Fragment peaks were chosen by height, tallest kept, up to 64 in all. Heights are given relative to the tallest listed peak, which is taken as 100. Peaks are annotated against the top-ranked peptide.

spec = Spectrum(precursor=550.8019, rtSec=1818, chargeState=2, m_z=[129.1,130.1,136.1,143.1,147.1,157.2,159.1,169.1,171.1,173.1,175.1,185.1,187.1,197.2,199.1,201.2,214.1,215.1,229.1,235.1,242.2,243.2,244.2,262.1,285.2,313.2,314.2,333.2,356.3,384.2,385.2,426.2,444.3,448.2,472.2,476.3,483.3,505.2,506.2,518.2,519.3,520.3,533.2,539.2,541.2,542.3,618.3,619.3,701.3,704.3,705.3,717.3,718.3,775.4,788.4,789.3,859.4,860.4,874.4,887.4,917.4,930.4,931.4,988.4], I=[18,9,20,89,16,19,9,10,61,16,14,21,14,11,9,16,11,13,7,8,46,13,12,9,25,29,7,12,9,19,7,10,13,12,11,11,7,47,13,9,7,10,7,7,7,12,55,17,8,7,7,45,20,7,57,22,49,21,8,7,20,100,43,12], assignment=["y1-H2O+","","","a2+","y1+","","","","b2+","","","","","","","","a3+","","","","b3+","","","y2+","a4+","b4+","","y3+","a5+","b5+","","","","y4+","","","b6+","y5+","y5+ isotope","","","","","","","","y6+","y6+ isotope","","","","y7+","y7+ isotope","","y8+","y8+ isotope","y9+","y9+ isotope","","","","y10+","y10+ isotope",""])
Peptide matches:
1. AVAAAVLGDAN(+0.98)K	very high, 98%
Molecular formula: C47H81N13O17
Precursor mass error: +1.7 ppm
Matched intensity: 67%
Observed mass: 1099.589 Da
Residues whose order the peaks leave open: A1-V2

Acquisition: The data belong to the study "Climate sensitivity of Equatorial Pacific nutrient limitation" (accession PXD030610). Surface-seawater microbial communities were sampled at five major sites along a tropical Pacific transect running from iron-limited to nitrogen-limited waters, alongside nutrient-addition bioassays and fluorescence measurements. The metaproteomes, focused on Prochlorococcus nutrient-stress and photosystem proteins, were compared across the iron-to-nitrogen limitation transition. Recorded for this sample: organism: marine plankton community; material: filtered near-surface seawater particles. Digestion: trypsin. Data were collected on Orbitrap Fusion. The fragment scans are low resolution (about ±0.5 m/z).